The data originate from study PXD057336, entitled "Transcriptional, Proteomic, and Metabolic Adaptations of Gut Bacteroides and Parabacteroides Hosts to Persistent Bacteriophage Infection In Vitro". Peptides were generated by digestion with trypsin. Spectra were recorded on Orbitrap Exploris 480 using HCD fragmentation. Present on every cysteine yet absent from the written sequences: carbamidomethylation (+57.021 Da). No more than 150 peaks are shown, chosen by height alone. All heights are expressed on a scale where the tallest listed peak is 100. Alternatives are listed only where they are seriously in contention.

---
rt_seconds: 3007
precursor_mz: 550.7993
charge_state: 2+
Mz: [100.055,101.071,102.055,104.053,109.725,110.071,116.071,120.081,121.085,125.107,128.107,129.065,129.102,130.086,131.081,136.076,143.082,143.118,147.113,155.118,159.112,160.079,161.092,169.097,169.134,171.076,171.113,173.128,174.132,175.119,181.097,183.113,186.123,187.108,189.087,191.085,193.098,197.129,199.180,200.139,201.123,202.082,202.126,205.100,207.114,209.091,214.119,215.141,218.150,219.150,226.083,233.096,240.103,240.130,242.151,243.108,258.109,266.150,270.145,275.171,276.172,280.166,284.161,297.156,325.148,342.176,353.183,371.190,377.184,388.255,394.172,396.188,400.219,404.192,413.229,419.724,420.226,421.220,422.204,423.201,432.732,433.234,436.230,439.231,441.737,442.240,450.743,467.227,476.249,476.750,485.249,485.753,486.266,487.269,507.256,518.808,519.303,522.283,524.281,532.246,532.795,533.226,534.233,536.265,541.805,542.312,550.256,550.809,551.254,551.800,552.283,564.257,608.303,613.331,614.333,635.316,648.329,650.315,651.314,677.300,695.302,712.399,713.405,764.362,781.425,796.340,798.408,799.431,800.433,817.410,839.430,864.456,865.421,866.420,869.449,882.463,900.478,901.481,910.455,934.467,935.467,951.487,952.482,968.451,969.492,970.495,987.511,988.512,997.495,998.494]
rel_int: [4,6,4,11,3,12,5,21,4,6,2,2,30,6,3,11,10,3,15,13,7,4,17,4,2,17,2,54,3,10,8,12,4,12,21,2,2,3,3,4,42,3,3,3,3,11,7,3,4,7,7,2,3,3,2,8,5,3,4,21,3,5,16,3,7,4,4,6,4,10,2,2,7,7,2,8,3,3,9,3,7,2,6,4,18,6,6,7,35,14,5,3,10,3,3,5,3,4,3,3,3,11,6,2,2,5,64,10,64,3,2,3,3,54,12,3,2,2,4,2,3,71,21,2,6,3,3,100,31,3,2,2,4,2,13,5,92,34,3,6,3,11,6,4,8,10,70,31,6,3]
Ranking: {"LSTSVD(-h2o)GALGAK": 0.85}
PTMs: dehydration on D6
Precursor mass error: -3.0 ppm
Matched intensity: 58%
Backbone bonds with an ion: 9 of 11
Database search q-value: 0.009
Taxon: Bacteroides intestinalis
Measured neutral mass: 1099.584 Da
Assigned peaks:
799.43 → y9
900.48 → y10
712.40 → y8
987.51 → y11
173.13 → a2
613.33 → y7
201.12 → b2
901.48 → y10 M+1
800.43 → y9 M+1
988.51 → y11 M+1
129.10 → y1-18
189.09 → internal-ST
713.41 → y8 M+1
275.17 → y3
441.74 → y10-18(2+)
161.09 → internal-ST-28
171.08 → internal-ST-18
284.16 → b3-18
147.11 → y1
187.11 → internal-SV
614.33 → y7 M+1
183.11 → b2-18
388.26 → y4
969.49 → y11-18
226.08 → internal-D(-h2o)GA
400.22 → y9(2+)
159.11 → internal-SV-28
325.15 → internal-VD(-h2o)GA
130.09 → y1-17
442.24 → y10-18(2+) M+1
101.07 → internal-GA-28
450.74 → y10(2+)
781.43 → y9-18
371.19 → b4-18
882.46 → y10-18
485.25 → y11-18(2+)
200.14 → y2-18
218.15 → y2
169.10 → internal-SV-18
143.12 → internal-LG-28
485.75 → y11-18(2+) M+1
174.13 → a2 M+1
276.17 → y3 M+1
202.13 → b2 M+1
129.07 → internal-GA
242.15 → internal-GAL
171.11 → internal-LG